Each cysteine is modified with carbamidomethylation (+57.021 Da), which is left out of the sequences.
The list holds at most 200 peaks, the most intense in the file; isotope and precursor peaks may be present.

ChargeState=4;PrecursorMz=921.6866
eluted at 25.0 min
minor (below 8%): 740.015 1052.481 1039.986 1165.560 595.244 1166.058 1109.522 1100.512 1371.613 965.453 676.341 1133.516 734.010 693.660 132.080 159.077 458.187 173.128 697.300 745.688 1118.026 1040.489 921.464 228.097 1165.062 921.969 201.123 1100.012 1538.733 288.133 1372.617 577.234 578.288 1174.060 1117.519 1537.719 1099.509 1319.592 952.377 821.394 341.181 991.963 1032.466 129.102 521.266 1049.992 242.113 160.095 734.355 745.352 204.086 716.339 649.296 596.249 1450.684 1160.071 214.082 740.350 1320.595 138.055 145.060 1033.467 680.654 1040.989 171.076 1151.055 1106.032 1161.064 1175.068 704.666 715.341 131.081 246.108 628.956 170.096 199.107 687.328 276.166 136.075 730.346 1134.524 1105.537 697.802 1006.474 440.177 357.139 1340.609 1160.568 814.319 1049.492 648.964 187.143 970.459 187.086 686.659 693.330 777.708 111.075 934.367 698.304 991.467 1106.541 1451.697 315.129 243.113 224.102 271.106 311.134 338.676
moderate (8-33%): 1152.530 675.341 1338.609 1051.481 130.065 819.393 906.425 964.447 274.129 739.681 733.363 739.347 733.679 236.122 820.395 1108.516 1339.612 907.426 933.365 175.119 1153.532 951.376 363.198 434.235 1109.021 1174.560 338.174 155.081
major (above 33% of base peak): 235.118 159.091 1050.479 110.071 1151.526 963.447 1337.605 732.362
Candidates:
* HPGSSEPGSDGPRKPGSSGTLSASIWTSGSSGPGSASTR (confident, 99%)
Modified residues: none
Mass error: -0.9 ppm
Explained intensity: 78%
Backbone bonds with an ion: 20 of 38
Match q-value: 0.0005
Stretches of unproven order: H1-P2, G3-E6, P7-D10, G11-P15, G16-A23
Assignments: imm H at 110.071 | imm H isotope at 111.075 | int. GT-CO at 131.081 | int. GS at 145.060 | int. PG at 155.081 | int. GT at 159.077 | imm W at 159.091 | imm W isotope at 160.095 | int. LS-CO at 173.128 | y_1 at 175.119 | int. LS at 201.123 | int. PGS-H2O at 224.102 | int. SGT-H2O at 228.097 | b_2 at 235.118 | b_2 isotope at 236.122 | int. PGS at 242.113 | int. SGT at 246.108 | b_3-H2O at 274.129 | y_2 at 276.166 | int. WT at 288.133 | y_7^2 at 338.174 | y_7^2 isotope at 338.676 | int. PGSD at 357.139 | y_3 at 363.198 | y_4 at 434.235 | int. PGSSE at 458.187 | y_5 at 521.266 | b_6-H2O at 577.234 | y_6 at 578.288 | b_6 at 595.244 | b_6 isotope at 596.249 | y_7 at 675.341 | y_7 isotope at 676.341 | y_8-NH3 at 715.341 | b_23^3 at 716.339 | y_8 at 732.362 | y_8 isotope at 733.363 | b_24^3 at 745.352 | b_24^3 isotope at 745.688 | y_9 at 819.393 | y_9 isotope at 820.395 | y_9 2nd isotope at 821.394 | y_10 at 906.425 | y_10 isotope at 907.426 | b_10-H2O at 933.365 | b_10-H2O isotope at 934.367 | b_10 at 951.376 | b_10 isotope at 952.377 | y_11 at 963.447 | y_11 isotope at 964.447 | y_11 2nd isotope at 965.453 | y_12-H2O at 1032.466 | y_12-H2O isotope at 1033.467 | y_12 at 1050.479 | y_12 isotope at 1051.481 | y_12 2nd isotope at 1052.481 | y_24^2 at 1099.509 | y_24^2 isotope at 1100.012 | y_24^2 2nd isotope at 1100.512 | b_24-H2O^2 at 1108.516 | b_24-H2O^2 isotope at 1109.021 | b_24-H2O^2 2nd isotope at 1109.522 | b_24^2 at 1117.519 | b_24^2 isotope at 1118.026 | y_13-H2O at 1133.516 | y_13-H2O isotope at 1134.524 | y_13 at 1151.526 | y_13 isotope at 1152.530 | y_13 2nd isotope at 1153.532 | b_25-H2O^2 at 1165.062 | b_25-H2O^2 isotope at 1165.560 | b_25-H2O^2 2nd isotope at 1166.058 | b_25^2 at 1174.060 | b_25^2 isotope at 1174.560 | b_25^2 2nd isotope at 1175.068 | y_14-H2O at 1319.592 | y_14-H2O isotope at 1320.595 | y_14 at 1337.605 | y_14 isotope at 1338.609 | y_14 2nd isotope at 1339.612 | y_14 3rd isotope at 1340.609 | y_15 at 1450.684 | y_15 isotope at 1451.697 | y_16 at 1537.719 | y_16 isotope at 1538.733

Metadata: The sample derives from Equus caballus. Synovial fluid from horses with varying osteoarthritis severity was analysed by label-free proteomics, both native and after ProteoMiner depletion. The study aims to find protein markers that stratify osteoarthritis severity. Experimental condition: material: synovial fluid; extract: ProteoMiner depleted. The proteins were cleaved with trypsin. Measurements were performed with Q Exactive as the instrument.